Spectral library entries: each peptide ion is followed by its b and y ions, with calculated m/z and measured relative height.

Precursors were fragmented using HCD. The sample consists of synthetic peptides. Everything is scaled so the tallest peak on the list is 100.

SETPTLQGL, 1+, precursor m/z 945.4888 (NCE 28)
132.1019	2 "y1"
217.0819	4 "b2"
317.1819	15 "y3"
318.1296	10 "b3"
430.2660	11 "y4"
516.2300	9 "b5"
531.3137	1 "y5"
628.3665	100 "y6"
629.3141	28 "b6"
729.4141	22 "y7"
757.3727	21 "b7"
814.3941	9 "b8"

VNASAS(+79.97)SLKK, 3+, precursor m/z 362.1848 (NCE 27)
147.1128	78 "y1"
214.1186	100 "b2"
275.2078	42 "y2"
285.1557	32 "b3"
388.2918	14 "y3"
400.6993	27 "y7++"
475.3239	36 "y4"
642.3222	21 "y5"
713.3593	11 "y6"
800.3914	38 "y7"

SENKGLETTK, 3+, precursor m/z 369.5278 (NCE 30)
147.1128	70 "y1"
217.0819	38 "b2"
248.1605	53 "y2"
331.1248	2 "b3"
349.2082	49 "y3"
388.7292	22 "y7++"
445.7507	21 "y8++"
459.2198	3 "b4"
478.2508	40 "y4"
516.2413	18 "b5"
591.3348	14 "y5"
629.3253	7 "b6"
648.3563	100 "y6"
776.4512	12 "y7"

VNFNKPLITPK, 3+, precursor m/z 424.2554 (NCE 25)
147.1128	4 "y1"
214.1186	26 "b2"
244.1656	43 "y2"
334.7207	12 "y6++"
345.2133	22 "y3"
361.1870	2 "b3"
398.7682	7 "y7++"
455.7896	17 "y8++"
458.2973	8 "y4"
529.3239	71 "y9++"
571.3813	5 "y5"
586.3453	100 "y10++"
668.4341	40 "y6"
796.5291	5 "y7"
910.5720	4 "y8"